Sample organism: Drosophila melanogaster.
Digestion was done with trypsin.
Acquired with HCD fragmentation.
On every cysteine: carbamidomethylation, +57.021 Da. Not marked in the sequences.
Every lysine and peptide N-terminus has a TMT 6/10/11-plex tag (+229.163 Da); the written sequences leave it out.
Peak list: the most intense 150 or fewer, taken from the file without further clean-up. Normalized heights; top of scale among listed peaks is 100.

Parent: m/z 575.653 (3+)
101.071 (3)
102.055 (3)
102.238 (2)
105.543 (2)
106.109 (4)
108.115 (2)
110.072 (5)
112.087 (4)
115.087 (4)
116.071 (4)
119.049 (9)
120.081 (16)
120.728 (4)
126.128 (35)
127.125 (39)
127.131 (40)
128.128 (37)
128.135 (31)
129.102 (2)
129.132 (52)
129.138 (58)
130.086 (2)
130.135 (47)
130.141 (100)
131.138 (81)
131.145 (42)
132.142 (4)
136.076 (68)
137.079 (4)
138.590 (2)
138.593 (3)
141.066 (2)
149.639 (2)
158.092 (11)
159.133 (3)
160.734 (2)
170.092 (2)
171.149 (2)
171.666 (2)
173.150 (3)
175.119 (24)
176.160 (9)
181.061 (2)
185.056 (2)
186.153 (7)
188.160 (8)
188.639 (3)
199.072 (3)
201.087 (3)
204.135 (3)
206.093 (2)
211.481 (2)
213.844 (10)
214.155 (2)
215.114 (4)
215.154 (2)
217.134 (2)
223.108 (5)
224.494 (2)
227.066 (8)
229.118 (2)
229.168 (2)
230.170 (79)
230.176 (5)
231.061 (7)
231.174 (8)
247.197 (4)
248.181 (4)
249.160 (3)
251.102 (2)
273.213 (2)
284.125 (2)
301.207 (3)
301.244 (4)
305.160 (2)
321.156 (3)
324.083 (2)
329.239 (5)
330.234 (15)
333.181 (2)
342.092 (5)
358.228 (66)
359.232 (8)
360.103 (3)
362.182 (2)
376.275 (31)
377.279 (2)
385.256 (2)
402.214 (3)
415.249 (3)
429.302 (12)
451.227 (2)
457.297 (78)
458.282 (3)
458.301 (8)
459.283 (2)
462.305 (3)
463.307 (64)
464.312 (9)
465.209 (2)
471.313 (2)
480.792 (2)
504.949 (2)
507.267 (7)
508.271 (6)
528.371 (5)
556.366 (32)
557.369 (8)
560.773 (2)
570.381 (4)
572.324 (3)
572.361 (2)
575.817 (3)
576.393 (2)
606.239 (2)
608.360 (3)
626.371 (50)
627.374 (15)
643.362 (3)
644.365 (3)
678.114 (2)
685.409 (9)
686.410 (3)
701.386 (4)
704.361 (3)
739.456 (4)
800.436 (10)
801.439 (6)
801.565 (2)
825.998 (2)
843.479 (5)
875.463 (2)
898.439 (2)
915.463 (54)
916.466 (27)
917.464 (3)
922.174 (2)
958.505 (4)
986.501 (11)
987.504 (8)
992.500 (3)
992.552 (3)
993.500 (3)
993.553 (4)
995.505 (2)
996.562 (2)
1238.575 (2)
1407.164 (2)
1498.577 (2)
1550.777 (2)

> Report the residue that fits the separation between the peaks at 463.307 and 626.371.
The interval measures 163.064 and matches tyrosine (Y), residue mass 163.063.

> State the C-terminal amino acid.
Lysine (K).

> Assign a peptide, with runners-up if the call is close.
QVVEDDAIYSK, probability 0.99

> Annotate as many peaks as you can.
130.141: reporter ion
131.138: reporter ion
230.170: tag ion
457.297: b2+
136.076: imm(Y)
358.228: b1+
463.307: y2+
129.138: reporter ion
915.463: b6+
129.132: reporter ion
626.371: y3+
130.135: reporter ion
131.145: reporter ion
127.131: reporter ion
127.125: reporter ion
128.128: reporter ion
126.128: reporter ion
556.366: b3+
128.135: reporter ion
376.275: y1+
916.466: b6+ isotope
330.234: a1+
627.374: y3+ isotope
429.302: a2+
986.501: b7+
800.436: b5+
685.409: b4+
464.312: y2+ isotope
987.504: b7+ isotope
458.301: b2+ isotope
557.369: b3+ isotope
231.174: tag ion isotope
359.232: b1+ isotope
231.061: int. DD
801.439: b5+ isotope
528.371: a3+
223.108: int. YS-CO
342.092: int. EDD-H2O
137.079: imm(Y) isotope
132.142: reporter ion isotope
958.505: a7+
739.456: y4+
188.639: y1++
102.055: imm(E)
608.360: y3-H2O+
917.464: b6+ 2nd isotope
101.071: imm(Q)
686.410: b4+ isotope
360.103: int. EDD
251.102: int. YS
229.118: int. VE
898.439: b6-NH3+
377.279: y1+ isotope

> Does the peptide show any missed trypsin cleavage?
No.

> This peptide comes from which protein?
Nuclear pore complex protein Nup50 (Nup50, Q7K0D8), residues 452 to 462.